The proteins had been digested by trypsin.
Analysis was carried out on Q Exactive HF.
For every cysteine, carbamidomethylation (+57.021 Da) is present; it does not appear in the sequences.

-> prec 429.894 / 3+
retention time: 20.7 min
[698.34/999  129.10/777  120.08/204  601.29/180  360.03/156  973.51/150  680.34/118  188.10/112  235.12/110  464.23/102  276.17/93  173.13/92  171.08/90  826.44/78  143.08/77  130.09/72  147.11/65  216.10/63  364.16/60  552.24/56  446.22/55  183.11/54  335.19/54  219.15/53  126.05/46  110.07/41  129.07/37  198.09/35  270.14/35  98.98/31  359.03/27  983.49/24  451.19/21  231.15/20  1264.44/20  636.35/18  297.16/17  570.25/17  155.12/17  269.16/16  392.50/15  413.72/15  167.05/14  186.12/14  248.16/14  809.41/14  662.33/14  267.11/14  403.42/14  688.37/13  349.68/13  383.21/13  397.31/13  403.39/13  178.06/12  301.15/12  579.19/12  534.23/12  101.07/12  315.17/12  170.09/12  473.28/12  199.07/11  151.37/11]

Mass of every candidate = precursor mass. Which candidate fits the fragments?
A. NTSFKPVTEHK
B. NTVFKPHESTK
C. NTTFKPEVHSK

Candidate B, NTVFKPHESTK.

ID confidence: 99%
What each peak is:
147.11,y1+ +K
248.16,y2+ +T
335.19,y3+ +S
464.23,y4+ +E
601.29,y5+ +H
301.15,y5++
698.34,y6+ +P
349.68,y6++
826.44,y7+ +K
413.72,y7++
973.51,y8+ +F
216.10,b2+ +NT
315.17,b3+ +V
129.10,y1-H2O+
130.09,y1-NH3+
446.22,y4-H2O+
680.34,y6-H2O+
809.41,y7-NH3+
198.09,b2-H2O+
199.07,b2-NH3+
297.16,b3-H2O+
188.10,a2+
235.12,internal PH
267.11,internal HE
276.17,internal FK
364.16,internal PHE
451.19,internal PHES
552.24,internal PHEST
110.07,imm. H
120.08,imm. F